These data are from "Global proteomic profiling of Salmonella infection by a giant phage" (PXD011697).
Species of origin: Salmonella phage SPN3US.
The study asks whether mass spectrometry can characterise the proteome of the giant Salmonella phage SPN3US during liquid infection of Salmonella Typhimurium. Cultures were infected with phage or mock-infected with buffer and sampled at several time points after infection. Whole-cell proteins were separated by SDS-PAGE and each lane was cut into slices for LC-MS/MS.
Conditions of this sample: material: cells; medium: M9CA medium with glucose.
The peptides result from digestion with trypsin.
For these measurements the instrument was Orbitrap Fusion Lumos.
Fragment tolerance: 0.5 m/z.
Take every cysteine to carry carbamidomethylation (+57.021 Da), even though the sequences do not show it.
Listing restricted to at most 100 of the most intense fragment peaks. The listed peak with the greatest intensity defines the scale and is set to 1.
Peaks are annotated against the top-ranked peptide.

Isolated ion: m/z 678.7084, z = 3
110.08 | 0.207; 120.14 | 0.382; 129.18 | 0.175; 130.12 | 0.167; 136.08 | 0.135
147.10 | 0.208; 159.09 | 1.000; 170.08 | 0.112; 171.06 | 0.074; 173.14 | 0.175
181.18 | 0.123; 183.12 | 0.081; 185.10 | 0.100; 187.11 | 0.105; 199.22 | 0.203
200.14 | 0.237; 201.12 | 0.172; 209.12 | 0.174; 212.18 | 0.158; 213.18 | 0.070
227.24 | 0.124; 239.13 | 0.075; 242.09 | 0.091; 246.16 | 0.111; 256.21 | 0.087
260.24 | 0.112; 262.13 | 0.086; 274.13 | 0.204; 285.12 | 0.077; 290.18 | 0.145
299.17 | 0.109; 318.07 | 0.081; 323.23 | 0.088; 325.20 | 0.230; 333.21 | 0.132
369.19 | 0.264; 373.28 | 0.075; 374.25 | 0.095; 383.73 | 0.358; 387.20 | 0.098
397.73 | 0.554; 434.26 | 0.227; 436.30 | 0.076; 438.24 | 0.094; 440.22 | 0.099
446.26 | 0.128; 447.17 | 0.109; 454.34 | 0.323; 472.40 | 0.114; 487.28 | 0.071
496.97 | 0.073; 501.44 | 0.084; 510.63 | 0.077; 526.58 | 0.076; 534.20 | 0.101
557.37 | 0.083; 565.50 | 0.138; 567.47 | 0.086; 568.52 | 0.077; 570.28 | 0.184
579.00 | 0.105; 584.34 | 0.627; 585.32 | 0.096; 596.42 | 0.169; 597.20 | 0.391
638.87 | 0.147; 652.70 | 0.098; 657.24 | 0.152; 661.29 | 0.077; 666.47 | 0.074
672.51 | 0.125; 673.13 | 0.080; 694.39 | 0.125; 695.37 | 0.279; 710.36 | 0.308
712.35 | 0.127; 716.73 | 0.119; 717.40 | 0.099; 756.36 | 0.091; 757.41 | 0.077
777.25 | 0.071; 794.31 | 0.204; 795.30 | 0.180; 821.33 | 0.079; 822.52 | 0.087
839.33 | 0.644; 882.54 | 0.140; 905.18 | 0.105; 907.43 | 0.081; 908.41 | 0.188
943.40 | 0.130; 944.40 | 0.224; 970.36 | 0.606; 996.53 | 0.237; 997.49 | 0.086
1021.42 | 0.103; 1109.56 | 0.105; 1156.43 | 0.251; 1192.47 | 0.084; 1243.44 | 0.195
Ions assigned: y5 (584.34), immonium F (120.14), y12^3+ or b8-H2O^2+ (454.34), y6-NH3 (695.37), y9 (996.53), b17^2+ or y17-H2O^2+ (944.40), y1 (147.10), immonium H (110.08), b7-H2O (794.31), b8-NH3 (908.41), b6-H2O (657.24), y8 (882.54), y6 (712.35), y6-H2O (694.39), y2 (260.24), y10 (1109.56), y16^2+ (905.18), y5 M+1 (585.32), b15-H2O^2+ or y15-H2O^2+ (822.52), y9 M+1 (997.49), b8-H2O (907.43), y4 (487.28)
Proposed peptide: QPFSNTHLINGIQPNLLK - confident, 99%
Formula: C92H148N26O26
Monoisotopic mass: 2033.1058 Da
Precursor error: -1.2 ppm
Bonds covered: 9 of 17
Neutral mass: 2033.103 Da
Stretches of unproven order: Q1-P2, F3-L8, G11-I12, N15-L16